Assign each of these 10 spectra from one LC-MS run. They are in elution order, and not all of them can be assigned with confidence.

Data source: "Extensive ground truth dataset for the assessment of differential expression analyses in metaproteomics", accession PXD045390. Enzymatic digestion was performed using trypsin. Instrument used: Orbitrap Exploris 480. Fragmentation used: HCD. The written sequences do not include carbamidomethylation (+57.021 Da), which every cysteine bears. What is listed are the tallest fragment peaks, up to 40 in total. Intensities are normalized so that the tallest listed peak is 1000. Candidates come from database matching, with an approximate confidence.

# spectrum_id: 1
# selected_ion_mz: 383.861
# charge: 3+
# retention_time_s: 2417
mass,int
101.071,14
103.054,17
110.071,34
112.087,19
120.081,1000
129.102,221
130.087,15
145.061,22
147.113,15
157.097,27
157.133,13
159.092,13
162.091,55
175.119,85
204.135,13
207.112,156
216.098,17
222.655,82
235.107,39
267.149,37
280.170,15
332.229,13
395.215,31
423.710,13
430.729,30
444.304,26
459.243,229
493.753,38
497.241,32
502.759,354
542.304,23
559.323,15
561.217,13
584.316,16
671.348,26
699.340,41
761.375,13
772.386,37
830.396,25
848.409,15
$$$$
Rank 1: GVFFDHDKGK (0.95)
Calculated monoisotopic mass: 1148.5615 Da
Intensity explained: 50%
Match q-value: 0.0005
Order not fixed by the main ion series: G1-V2, H6-D7
Labelled peaks: 110.071 is imm(H); 120.081 is imm(F); 129.102 is a2; 130.087 is y1-17; 147.113 is y1; 157.097 is b2; 204.135 is y2; 332.229 is y3; 423.710 is y7(2+); 497.241 is y8(2+); 584.316 is y5; 699.340 is y6

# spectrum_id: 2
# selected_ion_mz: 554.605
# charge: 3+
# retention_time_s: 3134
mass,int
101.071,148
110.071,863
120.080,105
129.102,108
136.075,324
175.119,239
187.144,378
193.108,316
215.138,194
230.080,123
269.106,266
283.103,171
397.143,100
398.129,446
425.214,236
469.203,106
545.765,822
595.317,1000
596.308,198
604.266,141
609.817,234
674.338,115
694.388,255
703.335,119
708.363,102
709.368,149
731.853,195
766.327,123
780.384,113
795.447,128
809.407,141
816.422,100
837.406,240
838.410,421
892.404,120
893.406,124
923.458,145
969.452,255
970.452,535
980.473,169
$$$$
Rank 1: TPDEPGRGGSLNASFR selected as M+1 (0.90)
Calculated monoisotopic mass: 1659.7965 Da
Intensity explained: 11%
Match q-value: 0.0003
Order not fixed by the main ion series: P5-F15
Labelled peaks: 120.080 is imm(F); 175.119 is y1; 469.203 is b10-17(2+); 609.817 is y12(2+); 674.338 is y13(2+); 731.853 is y14(2+); 780.384 is y15(2+)

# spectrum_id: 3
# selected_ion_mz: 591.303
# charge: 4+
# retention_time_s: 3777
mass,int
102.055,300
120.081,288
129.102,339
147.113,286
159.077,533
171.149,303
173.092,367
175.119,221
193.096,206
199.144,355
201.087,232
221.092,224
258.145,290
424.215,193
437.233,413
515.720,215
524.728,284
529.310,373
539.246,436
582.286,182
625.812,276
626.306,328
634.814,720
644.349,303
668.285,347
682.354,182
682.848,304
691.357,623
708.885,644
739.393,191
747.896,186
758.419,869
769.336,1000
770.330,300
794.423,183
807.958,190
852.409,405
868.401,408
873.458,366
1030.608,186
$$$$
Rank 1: QKIERDPSNAEILVTEN(+0.98)GGYK (0.90)
Calculated monoisotopic mass: 2361.1812 Da
Intensity explained: 53%
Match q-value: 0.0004
Order not fixed by the main ion series: Q1-E11, G18-Y20
Labelled peaks: 102.055 is imm(E); 120.081 is b2-18(2+); 129.102 is y1-18; 147.113 is y1; 173.092 is internal AE-28; 193.096 is internal GY-28; 201.087 is internal AE; 221.092 is internal GY; 424.215 is y4; 539.246 is y5; 625.812 is b11-18(2+); 626.306 is b11-17(2+); 634.814 is b11(2+); 668.285 is y6; 682.354 is b12-18(2+); 682.848 is b12-17(2+); 691.357 is b12(2+); 739.393 is b13-17(2+); 747.896 is b13(2+); 769.336 is y7; 868.401 is y8

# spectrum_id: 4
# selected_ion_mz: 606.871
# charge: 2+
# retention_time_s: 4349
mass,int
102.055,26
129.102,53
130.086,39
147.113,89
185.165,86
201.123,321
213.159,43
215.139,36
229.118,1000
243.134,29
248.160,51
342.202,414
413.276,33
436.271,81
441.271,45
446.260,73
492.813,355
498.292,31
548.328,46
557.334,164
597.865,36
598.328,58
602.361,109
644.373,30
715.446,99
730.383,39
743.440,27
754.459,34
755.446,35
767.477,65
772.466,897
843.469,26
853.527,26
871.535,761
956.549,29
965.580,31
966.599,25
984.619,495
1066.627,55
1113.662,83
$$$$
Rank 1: VEIVGIRPTTK (0.99)
Calculated monoisotopic mass: 1211.7238 Da
Intensity explained: 96%
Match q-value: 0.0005
Order not fixed by the main ion series: P8-T9
Labelled peaks: 102.055 is imm(E); 129.102 is y1-18; 130.086 is y1-17; 147.113 is y1; 185.165 is internal IV-28; 201.123 is a2; 213.159 is internal IV; 215.139 is internal EI-28; 229.118 is b2; 243.134 is internal EI; 248.160 is y2; 342.202 is b3; 413.276 is a4; 436.271 is y8(2+); 441.271 is b4; 446.260 is y4; 492.813 is y9(2+); 498.292 is b5; 548.328 is y10-18(2+); 557.334 is y10(2+); 597.865 is precursor-18(2+); 602.361 is y5; 715.446 is y6; 754.459 is y7-18; 755.446 is y7-17; 767.477 is b7; 772.466 is y7; 853.527 is y8-18; 871.535 is y8; 965.580 is b9; 984.619 is y9; 1066.627 is b10; 1113.662 is y10

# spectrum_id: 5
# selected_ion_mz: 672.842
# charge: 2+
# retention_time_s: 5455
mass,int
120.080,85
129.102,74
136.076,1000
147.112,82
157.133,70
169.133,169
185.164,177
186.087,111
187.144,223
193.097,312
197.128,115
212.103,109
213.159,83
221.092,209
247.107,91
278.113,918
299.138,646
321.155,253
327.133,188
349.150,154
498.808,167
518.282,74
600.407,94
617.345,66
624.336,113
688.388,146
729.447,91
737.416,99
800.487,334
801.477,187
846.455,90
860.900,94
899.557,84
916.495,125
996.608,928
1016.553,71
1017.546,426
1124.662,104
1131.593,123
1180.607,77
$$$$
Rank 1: YYTDLAVELEK selected as M+1 (0.99)
Calculated monoisotopic mass: 1342.6656 Da
Intensity explained: 36%
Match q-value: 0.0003
Order not fixed by the main ion series: E8-E10
Labelled peaks: 129.102 is y1-18; 136.076 is imm(Y); 147.112 is y1; 299.138 is a2; 327.133 is b2; 518.282 is y4; 617.345 is y5; 688.388 is y6; 801.477 is y7; 916.495 is y8; 1017.546 is y9; 1180.607 is y10

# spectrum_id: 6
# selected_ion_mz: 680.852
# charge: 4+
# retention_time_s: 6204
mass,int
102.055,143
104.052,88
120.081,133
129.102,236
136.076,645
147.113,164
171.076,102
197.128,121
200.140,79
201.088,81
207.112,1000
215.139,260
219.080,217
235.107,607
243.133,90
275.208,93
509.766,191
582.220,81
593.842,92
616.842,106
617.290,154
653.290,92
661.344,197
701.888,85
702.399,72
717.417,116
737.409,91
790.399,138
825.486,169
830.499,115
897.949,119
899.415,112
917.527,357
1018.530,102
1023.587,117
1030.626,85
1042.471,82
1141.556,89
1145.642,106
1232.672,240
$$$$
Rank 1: AYVDN(+0.98)GNKLAAEAGLSDLSLEDVVKK (0.65) or AYVDNGN(+0.98)KLAAEAGLSDLSLEDVVKK (0.10)
Positional isomers that this scan does not fully resolve.
Labelled peaks for the first candidate: 102.055 is imm(E); 129.102 is y1-18; 136.076 is imm(Y); 147.113 is y1; 201.088 is internal AE; 207.112 is a2; 215.139 is internal LE-28; 235.107 is b2; 243.133 is internal LE; 275.208 is y2; 616.842 is y11(2+); 701.888 is y13(2+); 717.417 is y6; 737.409 is y14(2+); 830.499 is y7; 917.527 is y8; 1030.626 is y9; 1145.642 is y10; 1232.672 is y11

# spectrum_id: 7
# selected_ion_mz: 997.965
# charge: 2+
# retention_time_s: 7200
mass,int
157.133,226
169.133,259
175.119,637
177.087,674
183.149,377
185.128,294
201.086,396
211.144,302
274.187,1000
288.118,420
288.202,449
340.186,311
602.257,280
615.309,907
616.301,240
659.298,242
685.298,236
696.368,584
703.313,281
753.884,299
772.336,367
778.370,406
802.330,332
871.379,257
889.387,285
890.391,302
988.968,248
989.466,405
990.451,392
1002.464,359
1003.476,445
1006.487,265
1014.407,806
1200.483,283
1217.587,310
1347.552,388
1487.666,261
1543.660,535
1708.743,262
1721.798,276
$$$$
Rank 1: ALADCATWLGQESTLAESA selected as M+1 (0.85)
Calculated monoisotopic mass: 1992.9099 Da
Intensity explained: 25%
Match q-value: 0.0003
Order not fixed by the main ion series: A1-L2, A3-A6, G10-E17, S18-A19
Labelled peaks: 157.133 is a2; 177.087 is y2; 185.128 is b2; 288.118 is y3-18; 602.257 is b6; 685.298 is b7-18; 703.313 is b7; 871.379 is b8-18; 889.387 is b8; 890.391 is b8+i; 1002.464 is b9; 1487.666 is b14-17

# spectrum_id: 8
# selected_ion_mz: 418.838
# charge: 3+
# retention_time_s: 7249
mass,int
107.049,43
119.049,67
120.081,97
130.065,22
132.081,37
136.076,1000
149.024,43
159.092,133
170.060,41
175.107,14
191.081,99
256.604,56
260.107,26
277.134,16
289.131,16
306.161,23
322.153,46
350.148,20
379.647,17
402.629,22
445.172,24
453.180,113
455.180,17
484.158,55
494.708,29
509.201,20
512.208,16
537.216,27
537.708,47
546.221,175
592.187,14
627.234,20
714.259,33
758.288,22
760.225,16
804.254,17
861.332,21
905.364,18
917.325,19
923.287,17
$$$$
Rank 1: YWFSDTEIVG plus a calcium ion in place of two protons (+37.947 Da), site not determined (0.40)
Labelled peaks: 120.081 is imm(F); 136.076 is imm(Y); 159.092 is imm(W); 175.107 is y2; 322.153 is a2; 350.148 is b2; 455.180 is y4; 758.288 is y7; 905.364 is y8

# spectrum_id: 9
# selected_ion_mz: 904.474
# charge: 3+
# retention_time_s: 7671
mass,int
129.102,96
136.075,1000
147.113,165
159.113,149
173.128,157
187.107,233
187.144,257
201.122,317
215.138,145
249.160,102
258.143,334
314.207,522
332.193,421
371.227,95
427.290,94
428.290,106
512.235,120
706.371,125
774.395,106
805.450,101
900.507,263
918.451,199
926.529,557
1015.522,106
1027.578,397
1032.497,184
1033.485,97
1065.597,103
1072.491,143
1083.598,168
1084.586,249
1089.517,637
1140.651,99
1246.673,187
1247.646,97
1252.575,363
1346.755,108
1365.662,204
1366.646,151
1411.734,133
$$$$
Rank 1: SVALQGLTALEYVLYGNGSDDLVGQK selected as M+1 (0.99)
Calculated monoisotopic mass: 2709.3861 Da
Intensity explained: 57%
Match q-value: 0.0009
Order not fixed by the main ion series: S1-V2, Q5-E11, G18-S19, D20-V23, G24-Q25
Labelled peaks: 129.102 is y1-18; 136.075 is imm(Y); 147.113 is y1; 159.113 is a2; 187.107 is b2; 187.144 is internal LT-28; 215.138 is internal LT; 258.143 is b3; 332.193 is y3; 371.227 is b4; 774.395 is y7; 918.451 is y9; 1032.497 is y10; 1065.597 is b11-18; 1072.491 is y11-17; 1083.598 is b11; 1089.517 is y11; 1246.673 is b12; 1252.575 is y12; 1365.662 is y13

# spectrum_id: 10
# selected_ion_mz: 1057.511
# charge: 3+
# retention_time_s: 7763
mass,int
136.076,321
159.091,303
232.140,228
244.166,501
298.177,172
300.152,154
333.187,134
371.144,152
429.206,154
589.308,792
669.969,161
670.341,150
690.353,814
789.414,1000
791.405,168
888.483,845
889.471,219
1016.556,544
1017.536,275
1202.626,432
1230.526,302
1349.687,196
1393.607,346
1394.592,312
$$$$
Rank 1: IEGEIQQMDADYPVTEFWQVVTGQATGR selected as M+2 (0.99)
Calculated monoisotopic mass: 3167.4870 Da
Intensity explained: 79%
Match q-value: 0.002
Order not fixed by the main ion series: I1-G3, I5-Q6, Q7-D11, P13-E16, G23-A25, G27-R28
Labelled peaks: 136.076 is imm(Y); 159.091 is imm(W); 232.140 is y2; 298.177 is internal PVT; 300.152 is b3; 333.187 is y3; 429.206 is b4; 589.308 is y6; 670.341 is b6; 690.353 is y7; 789.414 is y8; 888.483 is y9; 1016.556 is y10; 1202.626 is y11; 1230.526 is b11; 1349.687 is y12; 1393.607 is b12